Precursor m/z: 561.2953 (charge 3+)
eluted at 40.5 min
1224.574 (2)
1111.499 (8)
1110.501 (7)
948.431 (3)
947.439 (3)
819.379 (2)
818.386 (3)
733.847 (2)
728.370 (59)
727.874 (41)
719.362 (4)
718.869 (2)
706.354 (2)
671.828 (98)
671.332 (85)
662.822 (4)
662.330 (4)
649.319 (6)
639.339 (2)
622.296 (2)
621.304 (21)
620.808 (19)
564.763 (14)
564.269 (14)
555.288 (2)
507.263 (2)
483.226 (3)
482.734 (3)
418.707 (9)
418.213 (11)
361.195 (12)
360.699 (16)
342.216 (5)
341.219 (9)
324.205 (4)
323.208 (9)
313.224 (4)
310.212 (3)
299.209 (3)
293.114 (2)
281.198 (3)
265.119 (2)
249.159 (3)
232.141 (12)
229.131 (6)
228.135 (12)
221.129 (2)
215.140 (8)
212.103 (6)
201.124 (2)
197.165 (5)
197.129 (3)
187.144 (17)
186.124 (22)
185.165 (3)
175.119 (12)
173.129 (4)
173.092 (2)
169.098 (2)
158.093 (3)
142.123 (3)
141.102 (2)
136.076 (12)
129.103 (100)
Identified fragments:
136.08	imm Y
158.09	y1-17
175.12	y1
228.14	b2
232.14	y2
313.22	a3
323.21	b3-18
341.22	b3
360.70	y6^2
418.21	y7^2
482.73	y8^2
507.26	y4
555.29	prec-18^3
564.27	y9^2
620.81	y10^2
621.30	y10^2 13C
662.33	y11-18^2
662.82	y11-17^2
671.33	y11^2
671.83	y11^2 13C
718.87	y12-18^2
719.36	y12-17^2
727.87	y12^2
728.37	y12^2 13C
818.39	y7-17
947.44	y8-17
1110.50	y9-17
1111.50	y9-17 13C
Peptide matches:
  (+42.01)-GKITLYEDRGFQGR - medium
  GK(+42.01)ITLYEDRGFQGR - very low
From protein: Gamma-crystallin D (CRYGD, P07320)
Protein positions: 2-15

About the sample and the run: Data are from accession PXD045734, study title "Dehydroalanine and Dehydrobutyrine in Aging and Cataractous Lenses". The sample comes from Homo sapiens. Recorded for this sample: material: lens fiber cells; extract: urea-insoluble fraction; lens region: outer nucleus. The protease used was trypsin. Fragmentation: HCD; instrument: Q Exactive.